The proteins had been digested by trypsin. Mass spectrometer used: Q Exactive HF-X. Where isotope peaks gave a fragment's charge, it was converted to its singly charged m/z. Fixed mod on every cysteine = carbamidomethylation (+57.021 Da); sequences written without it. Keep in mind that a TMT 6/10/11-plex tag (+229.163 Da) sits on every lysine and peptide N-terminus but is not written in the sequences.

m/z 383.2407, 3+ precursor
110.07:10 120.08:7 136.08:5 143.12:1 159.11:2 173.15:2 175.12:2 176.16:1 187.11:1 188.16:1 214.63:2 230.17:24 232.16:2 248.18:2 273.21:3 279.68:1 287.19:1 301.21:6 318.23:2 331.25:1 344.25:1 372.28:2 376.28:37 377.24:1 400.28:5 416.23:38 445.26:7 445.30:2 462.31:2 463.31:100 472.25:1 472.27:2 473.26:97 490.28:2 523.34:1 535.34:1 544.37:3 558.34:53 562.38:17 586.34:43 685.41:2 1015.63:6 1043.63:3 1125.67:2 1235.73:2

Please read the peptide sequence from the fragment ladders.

The precursor is at m/z 383.2407, its charge is 3+, and its neutral mass is 1146.700 Da.

y ladder as read from the C-terminus, with water plus a proton (19.018) as the base:
y1 376.28: +357.26 = K(+229.16)
y2 463.31: +87.03 = S
y3 562.38: +99.07 = V
Step from the last y ion to MH+: 585.33 = a gap, left open

b ladder from the N-terminus, baseline proton = 1.007:
b1 301.21: +300.20 = A with the terminal +229.16
b2 416.23: +115.02 = D
b3 473.26: +57.03 = G
b4 586.34: +113.08 = L/I
b5 685.41: +99.07 = V
Last b ion to whole peptide (MH+, less water): 444.29 = possibly K(+229.16) + S (order not shown)

The sequence assigned to this spectrum is ADGIVSK, and its computed mass is 1146.701 Da. Note that the steps do not separate L from I.

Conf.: 0.98
Annotation:
159.11: int. VS-CO
187.11: int. VS
230.17: tag ion
232.16: y2++
273.21: a1
301.21: b1
376.28: y1
377.24: precursor-H2O+++
416.23: b2
445.26: a3
445.30: y2-H2O
463.31: y2
473.26: b3
544.37: y3-H2O
558.34: a4
562.38: y3
586.34: b4
685.41: b5